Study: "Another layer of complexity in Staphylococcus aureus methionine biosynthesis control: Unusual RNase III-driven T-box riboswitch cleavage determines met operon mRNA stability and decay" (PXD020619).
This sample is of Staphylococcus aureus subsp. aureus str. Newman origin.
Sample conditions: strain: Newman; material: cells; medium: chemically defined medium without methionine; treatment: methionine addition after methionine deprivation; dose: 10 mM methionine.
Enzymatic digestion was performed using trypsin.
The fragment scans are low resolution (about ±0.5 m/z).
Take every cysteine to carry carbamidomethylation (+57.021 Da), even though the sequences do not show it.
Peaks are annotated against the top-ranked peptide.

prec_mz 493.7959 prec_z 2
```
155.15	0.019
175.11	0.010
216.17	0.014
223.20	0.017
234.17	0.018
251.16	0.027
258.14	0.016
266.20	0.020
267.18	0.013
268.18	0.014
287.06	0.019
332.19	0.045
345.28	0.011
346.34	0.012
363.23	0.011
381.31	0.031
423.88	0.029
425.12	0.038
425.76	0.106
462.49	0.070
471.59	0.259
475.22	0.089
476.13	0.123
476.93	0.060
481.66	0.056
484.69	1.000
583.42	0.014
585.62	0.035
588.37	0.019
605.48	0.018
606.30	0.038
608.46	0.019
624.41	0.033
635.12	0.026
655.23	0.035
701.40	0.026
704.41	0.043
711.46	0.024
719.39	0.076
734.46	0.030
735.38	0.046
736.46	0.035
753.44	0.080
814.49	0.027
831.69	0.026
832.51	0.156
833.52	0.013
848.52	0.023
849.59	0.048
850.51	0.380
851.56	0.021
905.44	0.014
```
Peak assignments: 155.15 (y1); 268.18 (y2); 381.31 (y3); 624.41 (y5); 753.44 (y6); 850.51 (y7); 425.76 (y7^2); 606.30 (b5); 719.39 (b6); 832.51 (b7); 251.16 (y2-NH3); 735.38 (y6-H2O); 701.40 (b6-H2O); 814.49 (b7-H2O); 484.69 (parent-H2O^2); 851.56 (y7 M+1)
Suggested sequence: K(+8)PENELIK(+8), confident
Formula: C31[13C]12H75N7[15N]4O14
Monoisotopic mass: 985.5779 Da
Mass error: -0.7 ppm
Explained intensity: 61%
Cleavages seen: 6 of 7
Protein match: Oligopeptide transport ATP-binding protein (oppD, A0A0H3K7U1)
Protein's organism: Staphylococcus aureus
Observed mass: 985.577 Da
Residues whose order the peaks leave open: N4-E5